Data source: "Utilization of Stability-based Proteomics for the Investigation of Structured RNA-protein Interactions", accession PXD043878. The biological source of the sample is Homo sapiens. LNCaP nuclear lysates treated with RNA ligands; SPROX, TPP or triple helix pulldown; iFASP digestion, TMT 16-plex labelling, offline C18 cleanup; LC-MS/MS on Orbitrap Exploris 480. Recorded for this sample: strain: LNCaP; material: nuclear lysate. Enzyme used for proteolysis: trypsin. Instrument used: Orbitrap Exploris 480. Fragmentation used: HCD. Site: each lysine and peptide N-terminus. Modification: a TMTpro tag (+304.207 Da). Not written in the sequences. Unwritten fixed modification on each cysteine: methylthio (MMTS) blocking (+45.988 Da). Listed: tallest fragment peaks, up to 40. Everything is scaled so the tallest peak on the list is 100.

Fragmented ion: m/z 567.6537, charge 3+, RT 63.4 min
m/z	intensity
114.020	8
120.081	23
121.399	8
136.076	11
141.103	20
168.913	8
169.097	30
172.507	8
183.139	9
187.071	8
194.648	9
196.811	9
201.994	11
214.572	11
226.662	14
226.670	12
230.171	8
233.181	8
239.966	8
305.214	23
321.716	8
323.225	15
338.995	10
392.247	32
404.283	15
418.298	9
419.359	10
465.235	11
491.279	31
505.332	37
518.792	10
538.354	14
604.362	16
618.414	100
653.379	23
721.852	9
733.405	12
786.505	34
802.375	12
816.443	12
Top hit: SLLPALCDSK
Confidence: confident, 99%
Other candidates: none found
PTMs: only the fixed ones
Matched intensity: 41%
Bonds covered: 7 of 9
From protein: DNA repair nuclease/redox regulator APEX1 (APEX1, P27695)
Position in protein: 290-299
Precursor neutral mass: 1699.939 Da
Termini: one end was not made by the enzyme
Stretches of unproven order: P4-A5, S9-K10
Peak labels: 305.214 whole tag, 392.247 b1, 505.332 b2, 538.354 y2, 618.414 b3, 653.379 y3, 786.505 b5, 802.375 y4